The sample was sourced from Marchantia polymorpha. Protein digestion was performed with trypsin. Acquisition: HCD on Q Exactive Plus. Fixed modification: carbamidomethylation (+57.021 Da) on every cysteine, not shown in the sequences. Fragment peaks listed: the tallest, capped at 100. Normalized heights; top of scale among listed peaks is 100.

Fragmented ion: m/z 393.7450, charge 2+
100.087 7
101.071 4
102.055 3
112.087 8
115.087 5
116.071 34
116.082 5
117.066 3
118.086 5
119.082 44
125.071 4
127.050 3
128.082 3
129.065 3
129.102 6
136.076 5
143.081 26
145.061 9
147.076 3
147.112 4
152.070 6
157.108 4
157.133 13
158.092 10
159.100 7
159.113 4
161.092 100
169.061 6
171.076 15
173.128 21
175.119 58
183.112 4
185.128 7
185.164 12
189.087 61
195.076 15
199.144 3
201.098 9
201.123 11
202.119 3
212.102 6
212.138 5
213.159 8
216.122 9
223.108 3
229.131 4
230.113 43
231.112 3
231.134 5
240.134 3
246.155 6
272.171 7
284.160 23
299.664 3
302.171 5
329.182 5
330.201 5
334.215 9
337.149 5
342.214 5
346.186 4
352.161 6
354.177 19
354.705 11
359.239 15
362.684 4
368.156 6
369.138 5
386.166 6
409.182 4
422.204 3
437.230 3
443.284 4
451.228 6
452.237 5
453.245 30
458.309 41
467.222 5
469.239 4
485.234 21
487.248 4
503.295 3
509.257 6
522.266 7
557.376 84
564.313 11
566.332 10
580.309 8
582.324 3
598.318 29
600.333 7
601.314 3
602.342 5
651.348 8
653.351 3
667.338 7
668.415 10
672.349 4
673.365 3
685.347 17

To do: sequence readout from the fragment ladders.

Precursor (2+) at m/z 393.7450: neutral mass 785.475 Da.

Series: y; read from: C-terminus; start: water plus a proton (19.018):
y1 175.119: +156.101 = R
y2 246.155: +71.036 = A
y3 359.239: +113.084 = L/I
y4 458.309: +99.070 = V
y5 557.376: +99.067 = V
Subtracting the last y ion from MH+: 229.11 = possibly Q + T

b ladder as read from the N-terminus, with a proton (1.007) as the base:
b2 230.113: +229.106 = possibly Q + T
b3 329.182: +99.069 = V

So far the sequence reads <229.106>VVLAR, with masses in place of the unread parts. Any L could be I.

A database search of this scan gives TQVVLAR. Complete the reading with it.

- TQ: calculated 229.106, observed 229.106
Its calculated mass is 785.476 Da, and the precursor gives 785.475.

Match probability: 99%
Ions assigned: 101.071 = imm Q, 112.087 = imm R-NH3, 157.108 = y1-H2O, 158.092 = y1-NH3, 175.119 = y1, 202.119 = a2, 212.102 = b2-H2O, 229.131 = y2-NH3, 230.113 = b2, 246.155 = y2, 329.182 = b3, 342.214 = y3-NH3, 359.239 = y3, 458.309 = y4, 557.376 = y5, 668.415 = y6-NH3